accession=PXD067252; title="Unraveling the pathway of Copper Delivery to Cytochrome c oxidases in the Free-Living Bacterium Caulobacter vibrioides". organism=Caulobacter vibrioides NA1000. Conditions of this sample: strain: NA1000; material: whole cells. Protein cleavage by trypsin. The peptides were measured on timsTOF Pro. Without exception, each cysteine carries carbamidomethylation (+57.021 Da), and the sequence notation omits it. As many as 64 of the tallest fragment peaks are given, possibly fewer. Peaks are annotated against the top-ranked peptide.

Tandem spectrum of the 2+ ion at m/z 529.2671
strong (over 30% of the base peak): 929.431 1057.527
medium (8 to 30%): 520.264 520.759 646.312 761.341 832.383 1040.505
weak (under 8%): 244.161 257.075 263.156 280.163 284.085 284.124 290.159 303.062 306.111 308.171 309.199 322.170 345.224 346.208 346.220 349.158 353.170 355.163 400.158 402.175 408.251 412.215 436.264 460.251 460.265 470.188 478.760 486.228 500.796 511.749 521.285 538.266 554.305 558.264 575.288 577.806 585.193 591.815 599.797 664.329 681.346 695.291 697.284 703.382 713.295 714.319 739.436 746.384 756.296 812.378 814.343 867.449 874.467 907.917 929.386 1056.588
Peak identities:
- parent, 1057.53
- y9, 929.43
- y7, 761.34
- y8, 832.38
- y6, 646.31
- parent-H2O²⁺, 520.26
- parent-NH3²⁺, 520.76
- y4, 460.25
- y3, 345.22
- internal-PADAD, 470.19
- b3-NH3, 280.16
- internal-PAD, 284.12
- internal-PADA, 355.16
- b4, 412.22
- b8, 812.38
Peptide call: KPADADDVAR [99%]
Modifications: none; Molecular formula: C43H72N14O17; Mass error: -0.3 ppm; Taxon: Caulobacter vibrioides; Neutral mass: 1056.520 Da; Residues whose order the peaks leave open: A5-D6, A9-R10